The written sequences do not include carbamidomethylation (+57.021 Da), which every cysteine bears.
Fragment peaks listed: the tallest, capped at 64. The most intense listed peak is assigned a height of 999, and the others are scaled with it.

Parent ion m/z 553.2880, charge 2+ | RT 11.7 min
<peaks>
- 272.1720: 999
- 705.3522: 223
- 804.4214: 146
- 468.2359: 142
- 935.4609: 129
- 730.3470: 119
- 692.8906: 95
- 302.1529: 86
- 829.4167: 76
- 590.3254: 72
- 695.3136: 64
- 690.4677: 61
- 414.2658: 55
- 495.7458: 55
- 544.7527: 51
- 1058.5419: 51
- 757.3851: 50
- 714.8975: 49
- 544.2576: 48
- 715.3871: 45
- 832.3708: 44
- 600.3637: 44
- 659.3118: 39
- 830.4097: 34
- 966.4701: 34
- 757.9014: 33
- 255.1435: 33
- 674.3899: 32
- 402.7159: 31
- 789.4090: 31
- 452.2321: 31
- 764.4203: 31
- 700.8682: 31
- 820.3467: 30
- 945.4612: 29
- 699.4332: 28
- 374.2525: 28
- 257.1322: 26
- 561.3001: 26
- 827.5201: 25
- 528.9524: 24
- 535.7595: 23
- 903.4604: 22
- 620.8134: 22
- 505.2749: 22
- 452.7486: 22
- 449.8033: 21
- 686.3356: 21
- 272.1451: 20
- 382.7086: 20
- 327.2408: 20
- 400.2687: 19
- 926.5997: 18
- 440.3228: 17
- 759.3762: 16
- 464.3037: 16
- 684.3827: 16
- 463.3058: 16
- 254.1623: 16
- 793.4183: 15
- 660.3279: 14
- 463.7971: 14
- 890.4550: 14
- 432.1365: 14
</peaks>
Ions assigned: y(3)+ at 374.25, y(5)+ at 590.33, y(6)+ at 705.35, y(7)+ at 804.42, y(7)++ at 402.72, y(8)+ at 935.46, y(8)++ at 468.24, b(3)+ at 302.15
Hits: {"GIMVDSEARK": "99%"}
Modified residues: none; Elemental formula: C45H80N14O16S; Precursor mass error: +1.5 ppm; Matched intensity: 23%; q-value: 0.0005; Source protein: Small ribosomal subunit protein uS8 (rpsH, Q1D761); Position in protein: 117-126; Measured neutral mass: 1104.561 Da
Probably co-isolated: KVVLLHHVAGSQDPR, 3+, precursor 552.65. Ions: y(2)+ at 272.17, b(3)+ at 327.24, b(4)+ at 440.32, y(6)+ at 659.31, b(6)+ at 690.47, y(7)+ at 730.35, b(7)+ at 827.52, y(8)+ at 829.42, b(8)+ at 926.60, y(9)+ at 966.47

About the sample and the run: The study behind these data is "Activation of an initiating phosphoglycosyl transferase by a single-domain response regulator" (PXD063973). Organism: Myxococcus xanthus DK 1622. Cells grown exponentially in 1% CTT broth; whole-cell SLS lysis, trypsin digest and DIA, or biotin labelling, streptavidin pull-down and on-bead digest with DDA; nanoLC C18, Orbitrap Exploris 480, HCD. The sample: strain: DK1622 background; material: cells. The digest was prepared with trypsin. Spectra were acquired by HCD fragmentation; the instrument was Orbitrap Exploris 480.